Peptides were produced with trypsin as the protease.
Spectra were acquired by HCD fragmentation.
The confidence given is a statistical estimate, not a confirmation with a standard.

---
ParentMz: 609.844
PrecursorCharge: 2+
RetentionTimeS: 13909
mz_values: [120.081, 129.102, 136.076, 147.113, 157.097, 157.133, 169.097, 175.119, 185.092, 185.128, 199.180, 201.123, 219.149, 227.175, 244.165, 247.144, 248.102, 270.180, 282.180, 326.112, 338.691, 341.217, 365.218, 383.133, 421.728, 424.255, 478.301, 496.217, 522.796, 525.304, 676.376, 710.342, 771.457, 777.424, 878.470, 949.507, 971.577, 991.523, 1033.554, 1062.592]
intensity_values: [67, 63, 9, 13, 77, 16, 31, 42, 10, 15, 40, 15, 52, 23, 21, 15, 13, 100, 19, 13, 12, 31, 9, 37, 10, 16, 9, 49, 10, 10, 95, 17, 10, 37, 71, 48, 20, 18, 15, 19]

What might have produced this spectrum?
[+43.0058]-ILATTPSAVFR [0.99]

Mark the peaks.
{"immonium F": 120.081, "a1": 129.102, "b1": 157.097, "int. LA-CO": 157.133, "y1": 175.119, "int. PS": 185.092, "int. LA": 185.128, "int. VF-CO": 219.149, "int. VF": 247.144, "b2": 270.180, "y6(2+)": 338.691, "b3": 341.217, "b4-H2O": 424.255, "y10-H2O(2+)": 522.796, "b5-H2O": 525.304, "y6": 676.376, "y7": 777.424, "y8": 878.470, "y9": 949.507, "y10": 1062.592}

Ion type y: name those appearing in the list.
y1, y6, y7, y8, y9 and y10.

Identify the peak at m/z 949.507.
The signal at m/z 949.507 corresponds to y9, namely the last 9 residues (ATTPSAVFR), charge 1+.

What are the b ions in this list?
b1, b2 and b3.

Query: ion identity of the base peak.
That peak, m/z 270.180, is b2: the first 2 residues (IL), charge 1+.